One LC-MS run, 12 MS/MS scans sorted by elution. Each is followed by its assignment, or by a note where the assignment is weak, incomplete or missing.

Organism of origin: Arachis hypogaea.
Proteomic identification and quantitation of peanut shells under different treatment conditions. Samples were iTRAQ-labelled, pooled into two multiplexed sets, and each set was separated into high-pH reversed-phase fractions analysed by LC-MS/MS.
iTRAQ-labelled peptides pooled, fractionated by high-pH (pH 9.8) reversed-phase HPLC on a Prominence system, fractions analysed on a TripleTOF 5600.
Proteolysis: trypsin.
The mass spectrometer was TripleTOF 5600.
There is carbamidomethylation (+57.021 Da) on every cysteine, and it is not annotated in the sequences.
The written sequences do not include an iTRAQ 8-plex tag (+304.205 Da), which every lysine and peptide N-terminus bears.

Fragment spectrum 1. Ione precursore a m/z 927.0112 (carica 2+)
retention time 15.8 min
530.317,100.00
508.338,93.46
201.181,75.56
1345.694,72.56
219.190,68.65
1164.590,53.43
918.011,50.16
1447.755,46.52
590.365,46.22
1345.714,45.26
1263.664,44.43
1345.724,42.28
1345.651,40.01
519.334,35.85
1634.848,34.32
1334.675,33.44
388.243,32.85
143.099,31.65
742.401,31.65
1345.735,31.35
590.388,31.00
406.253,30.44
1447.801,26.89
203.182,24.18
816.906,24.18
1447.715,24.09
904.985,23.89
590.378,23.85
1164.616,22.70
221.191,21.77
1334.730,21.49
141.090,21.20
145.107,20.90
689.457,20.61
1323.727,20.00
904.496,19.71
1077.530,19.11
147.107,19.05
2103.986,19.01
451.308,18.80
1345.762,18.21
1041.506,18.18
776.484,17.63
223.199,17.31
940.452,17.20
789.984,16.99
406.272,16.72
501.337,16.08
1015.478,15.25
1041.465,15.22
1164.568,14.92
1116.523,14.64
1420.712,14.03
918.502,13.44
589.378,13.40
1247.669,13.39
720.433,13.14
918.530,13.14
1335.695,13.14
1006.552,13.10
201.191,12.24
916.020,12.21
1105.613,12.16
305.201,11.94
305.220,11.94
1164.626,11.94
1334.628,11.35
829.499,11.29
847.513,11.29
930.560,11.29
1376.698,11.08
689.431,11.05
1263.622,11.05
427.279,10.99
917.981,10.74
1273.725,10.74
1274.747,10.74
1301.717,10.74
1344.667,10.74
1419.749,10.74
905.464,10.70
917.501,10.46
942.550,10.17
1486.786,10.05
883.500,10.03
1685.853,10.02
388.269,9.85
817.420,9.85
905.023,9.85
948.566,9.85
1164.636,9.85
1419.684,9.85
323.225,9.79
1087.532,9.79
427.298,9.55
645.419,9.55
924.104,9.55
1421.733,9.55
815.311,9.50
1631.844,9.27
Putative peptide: TLAVSATYPDGK with a sodium ion in place of a proton (+21.982 Da) (unlocalised)
Est. probability: 0.90
Protein: Lectin (Ahy_B09g098987, A0A444XSL0) | Precursor neutral mass: 1852.008 Da
Interpreted peaks: 508.338: y2 | 1345.694: b10 | 1164.590: y8 | 918.011: prec-H2O 2+ | 1447.755: y11 | 1263.664: y9 | 519.334: b2 | 1334.675: y10 | 742.401: y4 | 406.253: b1 | 590.378: b3 | 689.457: b4 | 1077.530: y7 | 776.484: b5 | 501.337: b2-H2O | 918.502: prec-NH3 2+ | 829.499: b6-H2O | 847.513: b6 | 930.560: b7-H2O | 905.464: y5 | 948.566: b7

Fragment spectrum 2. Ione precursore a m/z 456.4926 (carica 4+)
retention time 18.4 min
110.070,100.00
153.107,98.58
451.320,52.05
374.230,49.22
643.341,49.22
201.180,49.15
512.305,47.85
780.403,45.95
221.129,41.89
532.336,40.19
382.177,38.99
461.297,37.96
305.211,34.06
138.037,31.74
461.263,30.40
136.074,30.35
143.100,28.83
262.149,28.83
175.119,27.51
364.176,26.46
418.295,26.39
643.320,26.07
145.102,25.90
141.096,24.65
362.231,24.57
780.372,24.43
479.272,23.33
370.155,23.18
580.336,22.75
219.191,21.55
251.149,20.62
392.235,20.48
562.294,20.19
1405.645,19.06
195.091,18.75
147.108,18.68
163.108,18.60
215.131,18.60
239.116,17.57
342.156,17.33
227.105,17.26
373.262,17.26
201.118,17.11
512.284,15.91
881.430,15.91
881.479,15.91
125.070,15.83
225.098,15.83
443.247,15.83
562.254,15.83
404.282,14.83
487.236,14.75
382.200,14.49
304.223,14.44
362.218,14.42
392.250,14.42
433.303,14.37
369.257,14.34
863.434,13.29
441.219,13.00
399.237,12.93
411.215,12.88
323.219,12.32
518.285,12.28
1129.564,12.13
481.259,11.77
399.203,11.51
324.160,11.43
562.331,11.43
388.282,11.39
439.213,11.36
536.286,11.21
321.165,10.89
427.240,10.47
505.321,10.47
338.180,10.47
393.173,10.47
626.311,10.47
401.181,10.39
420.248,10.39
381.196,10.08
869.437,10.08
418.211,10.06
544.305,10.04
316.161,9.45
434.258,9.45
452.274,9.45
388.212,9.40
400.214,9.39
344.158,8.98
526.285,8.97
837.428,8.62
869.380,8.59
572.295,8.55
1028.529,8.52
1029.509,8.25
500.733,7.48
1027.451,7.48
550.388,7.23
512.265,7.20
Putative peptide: SSTLTFTHMLHSR selected as M+1
Est. probability: 0.99
Intensity explained: 26% | Precursor neutral mass: 1821.941 Da (M+1 peak) | Order taken from the database: T3-L4
Interpreted peaks: 110.070: Imm-H | 643.341: y5 | 780.403: y6 | 382.177: y3-NH3 | 305.211: tag ion | 461.263: b2-H2O | 262.149: y2 | 175.119: y1 | 479.272: b2 | 370.155: internal-THM | 512.284: y4 | 881.430: y7 | 392.250: b1 | 863.434: y7-H2O | 441.219: y7 2+ | 1129.564: y9 | 399.203: y3 | 338.180: internal-LHS | 626.311: y5-NH3 | 381.196: y3-H2O | 1028.529: y8

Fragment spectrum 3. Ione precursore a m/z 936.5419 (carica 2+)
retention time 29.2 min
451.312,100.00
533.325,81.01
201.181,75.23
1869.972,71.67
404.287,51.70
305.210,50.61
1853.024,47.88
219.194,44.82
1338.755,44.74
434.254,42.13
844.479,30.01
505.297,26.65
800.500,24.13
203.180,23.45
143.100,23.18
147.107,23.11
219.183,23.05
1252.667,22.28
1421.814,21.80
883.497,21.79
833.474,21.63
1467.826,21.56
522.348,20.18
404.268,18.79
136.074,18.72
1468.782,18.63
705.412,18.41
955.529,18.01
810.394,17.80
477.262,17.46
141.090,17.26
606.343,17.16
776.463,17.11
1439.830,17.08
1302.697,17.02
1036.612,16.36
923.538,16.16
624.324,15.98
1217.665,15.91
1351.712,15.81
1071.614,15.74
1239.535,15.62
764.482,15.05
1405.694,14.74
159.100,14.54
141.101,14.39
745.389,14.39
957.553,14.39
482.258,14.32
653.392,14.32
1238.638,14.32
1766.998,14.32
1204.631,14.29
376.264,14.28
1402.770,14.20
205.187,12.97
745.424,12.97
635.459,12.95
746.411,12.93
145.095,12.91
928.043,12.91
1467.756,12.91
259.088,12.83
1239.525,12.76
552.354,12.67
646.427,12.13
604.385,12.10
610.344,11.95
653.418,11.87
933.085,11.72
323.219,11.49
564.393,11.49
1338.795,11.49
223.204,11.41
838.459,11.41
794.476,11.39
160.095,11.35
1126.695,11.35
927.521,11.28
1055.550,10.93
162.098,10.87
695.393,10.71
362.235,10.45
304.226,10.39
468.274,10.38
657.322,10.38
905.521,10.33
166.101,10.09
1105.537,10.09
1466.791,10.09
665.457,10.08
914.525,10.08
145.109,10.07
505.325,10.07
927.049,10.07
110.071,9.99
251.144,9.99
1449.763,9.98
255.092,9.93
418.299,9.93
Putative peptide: VEPDVLNFTTK selected as M+1
Est. probability: 0.99
Intensity explained: 26% | Precursor neutral mass: 1871.069 Da (M+1 peak) | Order taken from the database: P3-D4
Interpreted peaks: 451.312: y1 | 533.325: b2 | 404.287: b1 | 1338.755: y9 | 844.479: b5 | 505.297: y6-H2O 2+ | 1467.826: y10 | 1302.697: b9-NH3 | 1071.614: b7 | 745.389: b4 | 957.553: b6 | 1402.770: b10-H2O | 653.418: y3 | 1126.695: y7 | 927.521: prec-NH3 2+ | 914.525: y5 | 505.325: a2 | 927.049: prec-H2O 2+ | 1449.763: y10-H2O

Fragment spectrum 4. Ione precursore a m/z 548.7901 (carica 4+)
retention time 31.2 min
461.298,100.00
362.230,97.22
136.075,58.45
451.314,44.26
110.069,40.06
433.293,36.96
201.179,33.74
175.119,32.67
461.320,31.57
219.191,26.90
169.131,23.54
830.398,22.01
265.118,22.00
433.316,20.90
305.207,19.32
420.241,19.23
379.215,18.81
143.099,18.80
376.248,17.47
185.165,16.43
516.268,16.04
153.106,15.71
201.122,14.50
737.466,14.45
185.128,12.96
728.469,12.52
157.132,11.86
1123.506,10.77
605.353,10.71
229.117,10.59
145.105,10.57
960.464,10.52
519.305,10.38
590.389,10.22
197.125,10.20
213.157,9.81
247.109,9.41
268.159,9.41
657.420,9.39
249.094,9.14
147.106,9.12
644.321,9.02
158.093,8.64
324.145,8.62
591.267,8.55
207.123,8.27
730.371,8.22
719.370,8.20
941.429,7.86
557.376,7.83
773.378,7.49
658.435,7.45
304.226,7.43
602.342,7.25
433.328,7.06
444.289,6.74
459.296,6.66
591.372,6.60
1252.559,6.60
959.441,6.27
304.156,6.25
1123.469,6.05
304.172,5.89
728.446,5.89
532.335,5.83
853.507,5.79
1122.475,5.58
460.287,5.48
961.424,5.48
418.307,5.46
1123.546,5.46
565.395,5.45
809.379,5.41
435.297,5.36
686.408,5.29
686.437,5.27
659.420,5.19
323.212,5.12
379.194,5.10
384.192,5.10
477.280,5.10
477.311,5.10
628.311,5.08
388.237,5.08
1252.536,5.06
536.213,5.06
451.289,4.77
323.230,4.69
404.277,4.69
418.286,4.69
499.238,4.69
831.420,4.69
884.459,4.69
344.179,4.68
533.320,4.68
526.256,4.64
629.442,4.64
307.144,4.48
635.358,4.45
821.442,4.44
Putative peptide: GVPVALVEYEGEQHGFR selected as M+1
Est. probability: 0.99
Intensity explained: 38% | Precursor neutral mass: 2191.131 Da (M+1 peak) | Order taken from the database: P3-V4, L6-E8, G15-F16
Interpreted peaks: 461.298: b2 | 362.230: b1 | 136.075: Imm-Y | 110.069: Imm-H | 175.119: y1 | 830.398: y7 | 433.316: a2 | 379.215: y3 | 516.268: y4 | 728.469: b5 | 657.420: b4 | 644.321: y5 | 158.093: y1-NH3 | 941.429: y8-H2O | 773.378: y6 | 959.441: y8 | 1123.469: y9 isotope | 1122.475: y9 | 499.238: y4-NH3

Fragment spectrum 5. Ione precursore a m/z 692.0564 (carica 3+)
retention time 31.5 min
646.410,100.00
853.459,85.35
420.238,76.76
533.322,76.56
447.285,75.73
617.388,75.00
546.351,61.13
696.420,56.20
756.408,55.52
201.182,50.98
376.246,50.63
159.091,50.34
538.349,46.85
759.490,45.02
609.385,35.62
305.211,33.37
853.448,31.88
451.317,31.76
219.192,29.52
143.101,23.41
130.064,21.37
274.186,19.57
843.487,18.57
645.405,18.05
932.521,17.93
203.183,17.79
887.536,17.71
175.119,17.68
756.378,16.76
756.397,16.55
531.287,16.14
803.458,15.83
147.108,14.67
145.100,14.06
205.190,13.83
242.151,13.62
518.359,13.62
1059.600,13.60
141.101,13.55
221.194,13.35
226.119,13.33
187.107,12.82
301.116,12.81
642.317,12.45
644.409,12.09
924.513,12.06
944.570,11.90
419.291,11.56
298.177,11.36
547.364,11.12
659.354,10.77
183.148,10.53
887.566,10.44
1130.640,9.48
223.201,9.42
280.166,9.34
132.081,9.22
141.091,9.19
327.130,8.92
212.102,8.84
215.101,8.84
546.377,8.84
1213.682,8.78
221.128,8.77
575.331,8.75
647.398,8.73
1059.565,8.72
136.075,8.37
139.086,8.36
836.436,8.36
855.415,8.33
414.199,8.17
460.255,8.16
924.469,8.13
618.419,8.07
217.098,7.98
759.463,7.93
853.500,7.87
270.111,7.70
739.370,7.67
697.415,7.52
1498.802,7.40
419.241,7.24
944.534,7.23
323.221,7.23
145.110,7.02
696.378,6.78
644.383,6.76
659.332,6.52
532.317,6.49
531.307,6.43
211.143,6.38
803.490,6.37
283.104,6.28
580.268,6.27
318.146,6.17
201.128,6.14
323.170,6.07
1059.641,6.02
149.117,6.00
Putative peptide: N(deam)LILQGDATFSASK
Est. probability: 0.99
Error: -4.5 ppm | Intensity explained: 31% | Precursor neutral mass: 2073.147 Da | Order taken from the database: Q5-G6
Interpreted peaks: 646.410: b3 | 420.238: b1 | 533.322: b2 | 696.420: y4 | 538.349: y2 | 759.490: b4 | 609.385: y3 | 305.211: tag ion | 451.317: y1 | 843.487: y5 | 1059.600: b7 | 301.116: internal-QGD | 944.570: b6 | 1130.640: b8 | 1213.682: b9-H2O | 414.199: internal-LQGD | 944.534: y6

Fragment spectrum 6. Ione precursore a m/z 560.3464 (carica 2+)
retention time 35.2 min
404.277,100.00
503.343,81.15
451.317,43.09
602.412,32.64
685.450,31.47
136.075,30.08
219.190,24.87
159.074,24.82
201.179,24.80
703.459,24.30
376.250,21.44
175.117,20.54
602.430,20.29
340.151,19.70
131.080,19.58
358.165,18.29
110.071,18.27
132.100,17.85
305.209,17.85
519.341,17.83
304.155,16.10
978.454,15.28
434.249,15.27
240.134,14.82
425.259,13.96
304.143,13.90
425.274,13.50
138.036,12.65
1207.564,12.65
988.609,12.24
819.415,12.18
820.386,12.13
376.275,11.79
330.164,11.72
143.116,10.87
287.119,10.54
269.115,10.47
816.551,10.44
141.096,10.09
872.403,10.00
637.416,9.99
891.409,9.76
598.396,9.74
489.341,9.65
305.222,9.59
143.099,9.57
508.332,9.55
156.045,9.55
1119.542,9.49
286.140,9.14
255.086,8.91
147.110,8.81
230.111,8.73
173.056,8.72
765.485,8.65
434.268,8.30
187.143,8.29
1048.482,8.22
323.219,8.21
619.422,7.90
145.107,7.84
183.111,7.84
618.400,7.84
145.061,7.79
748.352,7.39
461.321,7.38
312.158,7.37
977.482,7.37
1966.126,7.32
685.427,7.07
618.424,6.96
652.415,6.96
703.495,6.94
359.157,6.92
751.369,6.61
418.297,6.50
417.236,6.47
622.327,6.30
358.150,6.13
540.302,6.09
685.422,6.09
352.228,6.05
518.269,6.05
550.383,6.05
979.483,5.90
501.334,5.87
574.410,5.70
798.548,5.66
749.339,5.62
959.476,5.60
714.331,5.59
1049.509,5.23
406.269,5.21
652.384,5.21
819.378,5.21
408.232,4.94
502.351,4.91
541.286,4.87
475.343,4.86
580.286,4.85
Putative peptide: VVVTLN(deam)GI
Est. probability: 0.95
Error: -6.4 ppm | Intensity explained: 31% | Precursor neutral mass: 1118.678 Da | Order taken from the database: N6-G7
Interpreted peaks: 404.277: b1 | 503.343: b2 | 602.412: b3 | 685.450: b4-H2O | 703.459: b4 | 132.100: y1 | 305.209: tag ion | 304.155: y3 | 988.609: b7 | 330.164: internal-TLN(deam) | 287.119: y3-NH3 | 816.551: b5 | 417.236: y4 | 518.269: y5 | 574.410: a3 | 798.548: b5-H2O | 475.343: a2

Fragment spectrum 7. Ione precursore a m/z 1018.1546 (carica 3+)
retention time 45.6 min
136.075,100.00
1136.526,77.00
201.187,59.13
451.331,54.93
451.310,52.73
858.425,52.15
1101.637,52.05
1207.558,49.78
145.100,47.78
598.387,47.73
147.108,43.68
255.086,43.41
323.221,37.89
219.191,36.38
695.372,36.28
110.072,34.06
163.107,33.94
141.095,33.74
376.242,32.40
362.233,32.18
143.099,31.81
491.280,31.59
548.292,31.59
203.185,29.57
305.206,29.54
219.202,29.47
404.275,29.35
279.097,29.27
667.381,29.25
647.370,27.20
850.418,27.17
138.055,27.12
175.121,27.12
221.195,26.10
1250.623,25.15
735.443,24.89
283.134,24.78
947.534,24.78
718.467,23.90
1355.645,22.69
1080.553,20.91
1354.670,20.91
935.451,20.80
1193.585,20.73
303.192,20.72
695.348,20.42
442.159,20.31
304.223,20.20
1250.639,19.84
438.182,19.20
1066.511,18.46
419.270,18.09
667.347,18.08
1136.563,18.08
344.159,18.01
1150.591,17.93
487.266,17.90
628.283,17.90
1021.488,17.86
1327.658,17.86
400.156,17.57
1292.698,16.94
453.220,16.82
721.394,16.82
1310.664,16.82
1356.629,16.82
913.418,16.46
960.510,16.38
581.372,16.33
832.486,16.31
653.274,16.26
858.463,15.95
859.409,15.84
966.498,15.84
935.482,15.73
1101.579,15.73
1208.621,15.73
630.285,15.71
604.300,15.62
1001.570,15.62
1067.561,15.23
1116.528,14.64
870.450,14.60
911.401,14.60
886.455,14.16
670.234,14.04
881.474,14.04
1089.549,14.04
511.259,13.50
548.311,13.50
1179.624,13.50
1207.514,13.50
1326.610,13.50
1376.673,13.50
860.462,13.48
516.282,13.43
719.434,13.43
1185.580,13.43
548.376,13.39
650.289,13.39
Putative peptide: GEGFYYDAFYGDLGLN(deam)DDHFK
Est. probability: 0.55
Competing matches: GEGFYYDAFYGDLGLNDDHFK selected as M+1, 0.35
Either deamidation, or the instrument picked a heavier isotope.
Precursor neutral mass: 3051.442 Da
Interpreted peaks, assuming the first: 136.075: Imm-Y | 1136.526: b7 | 451.310: y1 | 858.425: b5 | 1207.558: b8 | 598.387: y2 | 695.372: b4 | 110.072: Imm-H | 362.233: b1 | 491.280: b2 | 548.292: b3 | 735.443: y3 | 442.159: internal-YYD | 1250.639: y8 | 1021.488: b6 | 581.372: y2-NH3

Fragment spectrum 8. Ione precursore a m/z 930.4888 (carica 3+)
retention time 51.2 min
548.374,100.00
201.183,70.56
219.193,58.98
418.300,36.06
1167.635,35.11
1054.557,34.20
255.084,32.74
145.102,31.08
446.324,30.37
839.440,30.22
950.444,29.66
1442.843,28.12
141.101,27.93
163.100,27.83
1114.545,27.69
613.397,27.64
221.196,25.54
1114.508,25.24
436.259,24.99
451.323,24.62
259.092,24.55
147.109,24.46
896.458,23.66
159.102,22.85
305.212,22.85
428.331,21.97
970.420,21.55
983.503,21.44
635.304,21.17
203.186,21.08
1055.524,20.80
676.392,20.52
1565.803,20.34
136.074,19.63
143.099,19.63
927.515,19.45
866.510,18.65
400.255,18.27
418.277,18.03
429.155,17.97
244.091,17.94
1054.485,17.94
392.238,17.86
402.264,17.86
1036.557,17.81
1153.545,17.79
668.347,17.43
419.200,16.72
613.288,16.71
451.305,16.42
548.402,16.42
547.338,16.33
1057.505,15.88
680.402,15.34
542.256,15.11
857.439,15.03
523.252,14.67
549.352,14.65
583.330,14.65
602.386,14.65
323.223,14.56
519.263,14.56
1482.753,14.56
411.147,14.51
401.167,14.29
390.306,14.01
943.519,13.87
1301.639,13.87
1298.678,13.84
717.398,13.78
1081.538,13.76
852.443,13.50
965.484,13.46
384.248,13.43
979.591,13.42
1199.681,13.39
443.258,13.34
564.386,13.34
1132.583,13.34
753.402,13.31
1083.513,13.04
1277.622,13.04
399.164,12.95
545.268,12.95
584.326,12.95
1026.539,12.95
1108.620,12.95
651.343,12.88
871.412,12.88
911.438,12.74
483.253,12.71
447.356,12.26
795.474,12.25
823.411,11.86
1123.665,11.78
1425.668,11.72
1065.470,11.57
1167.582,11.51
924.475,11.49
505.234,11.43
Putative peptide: LEEYGSAIQDATMAIEVDPK selected as M+1
Est. probability: 0.85
Competing matches: none of these, 0.15
Intensity explained: 22% | Precursor neutral mass: 2788.445 Da (M+1 peak) | Order taken from the database: Q9-D18
Interpreted peaks: 548.374: y2 | 418.300: b1 | 1167.635: b8 | 1054.557: b7 | 839.440: b4 | 451.323: y1 | 896.458: b5 | 305.212: tag ion | 983.503: b6 | 676.392: b3 | 1565.803: b12-NH3 | 136.074: Imm-Y | 547.338: b2 | 390.306: a1 | 965.484: b6-H2O | 924.475: prec-NH3 3+

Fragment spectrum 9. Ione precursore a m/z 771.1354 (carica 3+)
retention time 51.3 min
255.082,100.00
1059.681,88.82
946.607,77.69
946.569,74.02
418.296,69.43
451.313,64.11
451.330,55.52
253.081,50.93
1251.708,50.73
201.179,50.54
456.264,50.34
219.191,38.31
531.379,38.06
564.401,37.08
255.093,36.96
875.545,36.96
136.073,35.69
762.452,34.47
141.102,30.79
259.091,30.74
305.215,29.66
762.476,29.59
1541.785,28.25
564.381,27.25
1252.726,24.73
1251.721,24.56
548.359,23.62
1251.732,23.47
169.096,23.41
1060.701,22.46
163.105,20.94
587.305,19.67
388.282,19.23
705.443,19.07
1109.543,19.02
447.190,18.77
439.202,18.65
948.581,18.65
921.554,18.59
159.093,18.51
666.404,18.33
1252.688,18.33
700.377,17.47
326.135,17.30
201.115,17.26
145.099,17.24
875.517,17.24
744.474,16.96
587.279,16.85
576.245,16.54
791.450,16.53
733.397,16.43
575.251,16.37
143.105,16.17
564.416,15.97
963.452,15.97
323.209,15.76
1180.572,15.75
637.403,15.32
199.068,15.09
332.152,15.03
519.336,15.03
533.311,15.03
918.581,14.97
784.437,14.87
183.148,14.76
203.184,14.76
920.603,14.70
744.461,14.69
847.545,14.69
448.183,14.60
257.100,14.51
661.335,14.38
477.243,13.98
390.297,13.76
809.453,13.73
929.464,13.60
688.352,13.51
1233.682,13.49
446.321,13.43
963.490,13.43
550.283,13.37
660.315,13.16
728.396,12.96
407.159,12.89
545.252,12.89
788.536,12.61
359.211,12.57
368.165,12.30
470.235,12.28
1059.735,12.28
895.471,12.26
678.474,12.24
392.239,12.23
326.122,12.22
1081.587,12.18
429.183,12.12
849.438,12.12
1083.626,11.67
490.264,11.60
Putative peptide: LLSSGLAIPAYDQLLK selected as M+1
Est. probability: 0.99
Intensity explained: 26% | Precursor neutral mass: 2310.384 Da (M+1 peak) | Order taken from the database: P9-A10, Y11-L14
Interpreted peaks: 1059.681: b8 | 946.569: b7 | 418.296: b1 | 451.313: y1 | 531.379: b2 | 564.401: y2 | 875.545: b6 | 136.073: Imm-Y | 762.476: b5 | 1252.726: y8 isotope | 1251.721: y8 | 705.443: b4 | 447.190: internal-PAYD | 533.311: y6-H2O 2+ | 744.461: b5-H2O | 390.297: a1 | 1083.626: y6

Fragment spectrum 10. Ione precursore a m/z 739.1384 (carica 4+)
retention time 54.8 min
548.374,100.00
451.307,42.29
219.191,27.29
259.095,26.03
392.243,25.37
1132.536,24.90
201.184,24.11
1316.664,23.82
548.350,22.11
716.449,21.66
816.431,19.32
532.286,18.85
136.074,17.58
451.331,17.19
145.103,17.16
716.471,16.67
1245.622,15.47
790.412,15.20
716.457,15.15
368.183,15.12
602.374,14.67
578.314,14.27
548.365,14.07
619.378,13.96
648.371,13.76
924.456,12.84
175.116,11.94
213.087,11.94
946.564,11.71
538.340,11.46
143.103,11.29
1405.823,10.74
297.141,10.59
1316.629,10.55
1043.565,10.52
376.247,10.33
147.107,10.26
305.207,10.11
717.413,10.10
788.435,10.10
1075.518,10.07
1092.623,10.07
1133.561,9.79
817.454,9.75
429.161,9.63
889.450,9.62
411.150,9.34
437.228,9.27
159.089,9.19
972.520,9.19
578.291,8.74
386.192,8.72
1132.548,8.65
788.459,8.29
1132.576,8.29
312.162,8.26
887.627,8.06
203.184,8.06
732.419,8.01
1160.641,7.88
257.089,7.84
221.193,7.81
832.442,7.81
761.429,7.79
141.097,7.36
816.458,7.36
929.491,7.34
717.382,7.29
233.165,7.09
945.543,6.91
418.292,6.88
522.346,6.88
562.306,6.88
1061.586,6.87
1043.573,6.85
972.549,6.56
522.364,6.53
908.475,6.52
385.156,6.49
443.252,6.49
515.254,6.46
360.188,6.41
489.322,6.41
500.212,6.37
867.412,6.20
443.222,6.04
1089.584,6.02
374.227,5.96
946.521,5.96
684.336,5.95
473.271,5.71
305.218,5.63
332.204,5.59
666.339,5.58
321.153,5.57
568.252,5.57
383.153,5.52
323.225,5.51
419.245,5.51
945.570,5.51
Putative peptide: ASDPLQSMQEINQNFPSIVSSLSR selected as M+1
Est. probability: 0.30
Competing matches: none of these, 0.70
Precursor neutral mass: 2952.524 Da (M+1 peak)
Interpreted peaks: 1245.622: y22 2+ | 578.314: b3 | 648.371: y6 | 175.116: y1 | 376.247: b1 | 788.435: b5 | 1092.623: y10 | 945.543: y9 | 473.271: y9 2+

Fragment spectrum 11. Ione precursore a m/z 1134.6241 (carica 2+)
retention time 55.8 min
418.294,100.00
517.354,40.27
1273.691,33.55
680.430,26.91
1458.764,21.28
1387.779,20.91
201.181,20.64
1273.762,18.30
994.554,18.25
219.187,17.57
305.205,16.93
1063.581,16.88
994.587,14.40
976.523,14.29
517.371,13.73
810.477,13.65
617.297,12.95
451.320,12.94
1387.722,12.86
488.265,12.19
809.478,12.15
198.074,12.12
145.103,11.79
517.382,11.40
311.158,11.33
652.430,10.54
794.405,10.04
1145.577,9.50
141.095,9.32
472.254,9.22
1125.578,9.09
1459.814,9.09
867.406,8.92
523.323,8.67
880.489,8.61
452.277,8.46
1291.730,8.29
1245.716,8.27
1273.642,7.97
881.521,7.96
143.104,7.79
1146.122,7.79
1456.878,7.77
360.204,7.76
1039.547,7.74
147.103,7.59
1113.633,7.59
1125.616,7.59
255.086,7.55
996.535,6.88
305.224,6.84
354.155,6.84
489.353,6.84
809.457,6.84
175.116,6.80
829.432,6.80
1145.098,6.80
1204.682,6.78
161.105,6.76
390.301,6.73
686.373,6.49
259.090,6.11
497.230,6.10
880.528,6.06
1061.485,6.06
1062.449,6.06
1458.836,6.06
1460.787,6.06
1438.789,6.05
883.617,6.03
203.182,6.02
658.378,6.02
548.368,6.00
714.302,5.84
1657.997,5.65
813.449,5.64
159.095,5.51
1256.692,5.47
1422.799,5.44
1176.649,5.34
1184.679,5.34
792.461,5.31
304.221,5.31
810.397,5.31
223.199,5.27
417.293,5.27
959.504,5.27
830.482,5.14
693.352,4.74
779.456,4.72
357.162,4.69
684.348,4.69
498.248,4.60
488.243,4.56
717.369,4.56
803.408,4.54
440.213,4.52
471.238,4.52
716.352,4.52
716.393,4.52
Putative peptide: LVYEANPLSFIVEQAGGR selected as M+1
Est. probability: 0.99
Intensity explained: 37% | Protein: fructose-bisphosphatase (Ahy_B03g063337, A0A444ZWW0) | Precursor neutral mass: 2267.234 Da (M+1 peak) | Order taken from the database: I11-V12, A15-G17
Interpreted peaks: 418.294: b1 | 1273.691: y12 | 680.430: b3 | 1458.764: y14 | 994.554: b6 | 976.523: y9 | 517.371: b2 | 810.477: b4 isotope | 617.297: y6 | 1387.722: y13 | 488.265: y5 | 809.478: b4 | 652.430: a3 | 794.405: y15 2+ | 1291.730: b9 | 360.204: y4 | 1125.616: prec-NH3 2+ | 175.116: y1 | 1204.682: b8 | 390.301: a1 | 1438.789: b10 | 1176.649: y11 | 959.504: y9-NH3 | 471.238: y5-NH3

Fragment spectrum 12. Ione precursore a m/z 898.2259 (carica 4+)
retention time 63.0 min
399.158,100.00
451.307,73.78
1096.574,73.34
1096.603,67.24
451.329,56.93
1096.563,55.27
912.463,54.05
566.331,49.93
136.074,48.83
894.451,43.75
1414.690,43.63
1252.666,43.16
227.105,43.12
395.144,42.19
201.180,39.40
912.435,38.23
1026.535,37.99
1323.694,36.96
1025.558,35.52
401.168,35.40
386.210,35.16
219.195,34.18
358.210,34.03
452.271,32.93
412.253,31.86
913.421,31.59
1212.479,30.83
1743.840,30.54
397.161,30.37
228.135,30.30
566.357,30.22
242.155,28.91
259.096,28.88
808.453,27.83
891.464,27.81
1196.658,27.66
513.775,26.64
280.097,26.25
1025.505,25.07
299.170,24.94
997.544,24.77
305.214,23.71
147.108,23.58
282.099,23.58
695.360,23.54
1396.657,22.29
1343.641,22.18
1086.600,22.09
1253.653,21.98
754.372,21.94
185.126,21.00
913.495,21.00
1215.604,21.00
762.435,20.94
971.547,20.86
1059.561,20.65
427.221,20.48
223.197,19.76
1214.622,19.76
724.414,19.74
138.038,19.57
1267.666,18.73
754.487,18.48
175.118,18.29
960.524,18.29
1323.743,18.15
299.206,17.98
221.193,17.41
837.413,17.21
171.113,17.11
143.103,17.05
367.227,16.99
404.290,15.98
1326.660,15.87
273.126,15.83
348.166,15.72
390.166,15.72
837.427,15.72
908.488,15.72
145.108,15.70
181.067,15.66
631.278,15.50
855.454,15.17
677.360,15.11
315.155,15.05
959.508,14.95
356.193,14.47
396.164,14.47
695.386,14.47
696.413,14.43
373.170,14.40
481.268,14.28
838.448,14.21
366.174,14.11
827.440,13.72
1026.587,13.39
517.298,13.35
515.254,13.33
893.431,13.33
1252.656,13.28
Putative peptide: FGGMGTGLAVGALAGAVGGIALVEGADYLEDK selected as M+2
Est. probability: 0.90
Intensity explained: 21% | Protein: C2 domain-containing protein (Ahy_A05g021939, A0A445CZ41) | Precursor neutral mass: 3588.874 Da (M+2 peak) | Order taken from the database: F1-G3, M4-G5, T6-G7, V10-G11, L13-V23, G25-D27, Y28-L29, E30-K32
Interpreted peaks: 1096.574: b9 | 912.463: b7 | 566.331: b3 | 136.074: Imm-Y | 894.451: b7-H2O | 1252.666: b11 | 1323.694: b12 | 1025.558: b8 | 997.544: a8 | 305.214: tag ion | 1343.641: y9 | 754.372: b5 | 971.547: y5 | 1214.622: y8 | 1326.660: y9-NH3 | 837.427: b6-H2O | 695.386: y3